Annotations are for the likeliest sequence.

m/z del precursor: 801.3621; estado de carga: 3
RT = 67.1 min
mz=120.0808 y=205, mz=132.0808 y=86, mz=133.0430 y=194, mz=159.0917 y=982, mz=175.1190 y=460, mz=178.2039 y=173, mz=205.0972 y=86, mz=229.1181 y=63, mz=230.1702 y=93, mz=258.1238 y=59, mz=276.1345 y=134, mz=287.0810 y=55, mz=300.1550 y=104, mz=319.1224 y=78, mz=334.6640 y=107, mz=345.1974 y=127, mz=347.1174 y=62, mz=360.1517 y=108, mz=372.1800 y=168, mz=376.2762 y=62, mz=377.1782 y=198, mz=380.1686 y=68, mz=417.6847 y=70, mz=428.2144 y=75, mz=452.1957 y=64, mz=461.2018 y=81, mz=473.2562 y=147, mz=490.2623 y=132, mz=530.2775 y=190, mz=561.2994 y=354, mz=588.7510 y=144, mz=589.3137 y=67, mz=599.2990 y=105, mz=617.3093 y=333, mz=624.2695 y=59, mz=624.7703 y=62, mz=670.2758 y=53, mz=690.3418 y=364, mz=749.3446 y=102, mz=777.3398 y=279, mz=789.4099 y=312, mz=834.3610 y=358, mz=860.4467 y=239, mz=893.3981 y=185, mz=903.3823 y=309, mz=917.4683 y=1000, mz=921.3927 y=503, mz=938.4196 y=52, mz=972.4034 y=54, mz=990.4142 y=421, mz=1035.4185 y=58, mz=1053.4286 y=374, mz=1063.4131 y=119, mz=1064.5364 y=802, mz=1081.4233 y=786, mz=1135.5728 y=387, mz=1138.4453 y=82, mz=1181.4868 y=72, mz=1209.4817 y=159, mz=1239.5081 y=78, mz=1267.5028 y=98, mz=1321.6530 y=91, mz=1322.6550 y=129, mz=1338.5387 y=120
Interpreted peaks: 175.1190 (y1 +R), 377.1782 (y3 +SD), 490.2623 (y4 +I), 561.2994 (y5 +A), 690.3418 (y6 +E), 789.4099 (y7 +V), 860.4467 (y8 +A), 917.4683 (y9 +G), 1064.5364 (y10 +F), 1135.5728 (y11 +A), 1321.6530 (y12 +W), 345.1974 (b1 +(+229.16)-D), 473.2562 (b2 +Q), 530.2775 (b3 +G), 617.3093 (b4 +S), 777.3398 (b5 +C(+57.02)), 834.3610 (b6 +G), 921.3927 (b7 +S), 1081.4233 (b8 +C(+57.02)), 1267.5028 (b9 +W), 1338.5387 (b10 +A), 360.1517 (y3-NH3), 599.2990 (b4-H2O), 903.3823 (b7-H2O), 1063.4131 (b8-H2O), 589.3137 (a4), 749.3446 (a5), 893.3981 (a7), 1053.4286 (a8), 1239.5081 (a9), 205.0972 (FG internal), 229.1181 (VE internal), 258.1238 (WA internal), 276.1345 (AFG internal), 300.1550 (AVE internal), 319.1224 (C(+57.02)W-CO internal), 347.1174 (C(+57.02)W internal), 120.0808 (F immonium), 133.0430 (C(cam) immonium), 159.0917 (W immonium), 230.1702 (whole tag), 1322.6550 (y12 M+1)
Ranking:
* (+229.16)-DQGSC(+57.02)GSC(+57.02)WAFGAVEAISDR | secure
PTMs: a TMT 6/10/11-plex tag on the N-terminus, carbamidomethylation on C5 and carbamidomethylation on C8
Chemical formula: C97[13C]4H153N28[15N]O35S2
Calculated monoisotopic mass: 2401.0630 Da
Protein's organism: Mus musculus
Measured neutral mass: 2401.064 Da

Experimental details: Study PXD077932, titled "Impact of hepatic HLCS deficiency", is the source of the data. Sampled organism(s): Mus musculus. Digestion protease: trypsin. How were the spectra acquired? On Orbitrap Fusion Lumos, using HCD.